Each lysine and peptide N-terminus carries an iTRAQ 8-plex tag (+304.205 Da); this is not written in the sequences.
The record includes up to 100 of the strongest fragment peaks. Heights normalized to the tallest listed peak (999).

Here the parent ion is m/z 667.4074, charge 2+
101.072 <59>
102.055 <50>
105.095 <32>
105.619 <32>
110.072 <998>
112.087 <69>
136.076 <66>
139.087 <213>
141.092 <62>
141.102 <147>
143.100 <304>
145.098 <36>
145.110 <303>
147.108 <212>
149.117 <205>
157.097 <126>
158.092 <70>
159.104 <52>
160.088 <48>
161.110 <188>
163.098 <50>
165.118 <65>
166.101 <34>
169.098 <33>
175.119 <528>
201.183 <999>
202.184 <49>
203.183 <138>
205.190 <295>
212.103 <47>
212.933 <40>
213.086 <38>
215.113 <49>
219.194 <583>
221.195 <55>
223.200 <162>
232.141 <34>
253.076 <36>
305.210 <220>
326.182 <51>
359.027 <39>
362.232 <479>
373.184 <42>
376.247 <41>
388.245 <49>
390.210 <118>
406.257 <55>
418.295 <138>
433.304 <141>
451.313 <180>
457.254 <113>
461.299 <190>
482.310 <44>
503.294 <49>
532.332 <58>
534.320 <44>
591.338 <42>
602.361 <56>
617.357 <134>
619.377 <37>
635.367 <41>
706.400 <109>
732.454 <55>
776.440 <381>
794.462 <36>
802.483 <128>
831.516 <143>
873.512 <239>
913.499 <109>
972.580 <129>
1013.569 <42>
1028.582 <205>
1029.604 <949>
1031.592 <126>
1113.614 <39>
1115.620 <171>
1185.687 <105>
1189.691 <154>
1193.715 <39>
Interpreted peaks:
m/z 175.119: y1
m/z 232.141: y2
m/z 390.210: y4
m/z 503.294: y5
m/z 602.361: y6
m/z 802.483: y8
m/z 873.512: y9
m/z 972.580: y10
m/z 362.232: b1
m/z 461.299: b2
m/z 532.332: b3
m/z 619.377: b4
m/z 732.454: b5
m/z 831.516: b6
m/z 158.092: y1-NH3
m/z 215.113: y2-NH3
m/z 373.184: y4-NH3
m/z 433.304: a2
m/z 112.087: imm R-NH3
m/z 305.210: cleaved tag
Putative peptide: GVASLVISAGR, probability 0.99
Chemical formula: C51[13C]7H104N17[15N]O17
Error: -2.2 ppm
Cleavages seen: 9 of 10
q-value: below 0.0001
Protein: Dihydropyrimidinase like 4 (A0A3Q1FNV8)
Observed mass: 1332.800 Da
Order not fixed by the main ion series: S8-A9

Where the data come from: The sample derives from Acanthochromis polyacanthus. Experimental condition: material: whole brain; time: juvenile, 5 weeks old; extract: protein, tryptic peptides, SCX fractionated; mixed channels: control and elevated CO2 (short-term, long-term, inter-generational) for sensitive and tolerant parental phenotypes. The peptides result from digestion with trypsin. MS instrument: Q Exactive HF.